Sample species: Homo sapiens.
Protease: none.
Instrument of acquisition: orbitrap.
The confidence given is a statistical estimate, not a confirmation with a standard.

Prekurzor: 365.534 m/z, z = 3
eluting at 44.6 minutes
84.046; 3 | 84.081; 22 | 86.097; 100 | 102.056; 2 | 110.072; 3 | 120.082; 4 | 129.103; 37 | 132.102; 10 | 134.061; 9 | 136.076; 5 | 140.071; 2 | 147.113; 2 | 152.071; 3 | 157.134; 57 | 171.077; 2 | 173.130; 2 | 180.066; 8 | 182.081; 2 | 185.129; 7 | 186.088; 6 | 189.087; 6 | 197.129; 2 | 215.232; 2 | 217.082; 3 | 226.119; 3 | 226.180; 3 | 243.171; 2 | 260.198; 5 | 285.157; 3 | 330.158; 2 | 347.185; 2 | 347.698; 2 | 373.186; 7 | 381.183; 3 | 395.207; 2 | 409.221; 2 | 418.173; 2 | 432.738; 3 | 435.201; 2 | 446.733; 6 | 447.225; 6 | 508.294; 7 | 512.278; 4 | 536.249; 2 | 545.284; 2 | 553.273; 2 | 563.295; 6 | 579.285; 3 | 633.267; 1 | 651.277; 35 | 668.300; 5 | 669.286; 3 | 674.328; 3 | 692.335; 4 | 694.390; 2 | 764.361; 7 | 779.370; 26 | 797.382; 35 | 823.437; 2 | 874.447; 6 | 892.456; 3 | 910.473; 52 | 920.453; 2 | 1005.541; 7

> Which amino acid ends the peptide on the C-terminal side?
Leucine or isoleucine, L/I.

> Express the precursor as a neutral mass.
The expression (m/z − 1.00728) × 3 evaluates to 1093.580 Da.

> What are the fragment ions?
84.046 E-H2O immonium | 84.081 K-NH3 immonium | 86.097 L/I immonium | 102.056 E immonium | 132.102 y_1 | 136.076 Y immonium | 157.134 a_2 | 185.129 b_2 | 189.087 internal SE-CO | 217.082 internal SE | 243.171 y_2-NH3 | 260.198 y_2 | 347.698 y_5++ | 373.186 internal SER | 435.201 internal RYD | 446.733 y_7-H2O++ | 447.225 y_7-NH3++ | 512.278 y_8++ | 536.249 internal SERY | 563.295 internal RYDK | 694.390 y_5 | 823.437 y_6 | 892.456 y_7-H2O | 910.473 y_7 | 1005.541 y_8-H2O

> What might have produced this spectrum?
ALSERYDKL
Est. probability: 99%

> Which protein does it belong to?
E3 ubiquitin-protein ligase Midline-1 (MID1, O15344), residues 211 to 219.

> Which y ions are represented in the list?
y1, y2, y5, y6, y7 and y8.

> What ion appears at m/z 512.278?
m/z 512.278, ion y_8++, the last 8 residues (LSERYDKL), charge 2+.

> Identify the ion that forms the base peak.
m/z 86.097 represents L/I immonium, namely the immonium ion of leucine or isoleucine.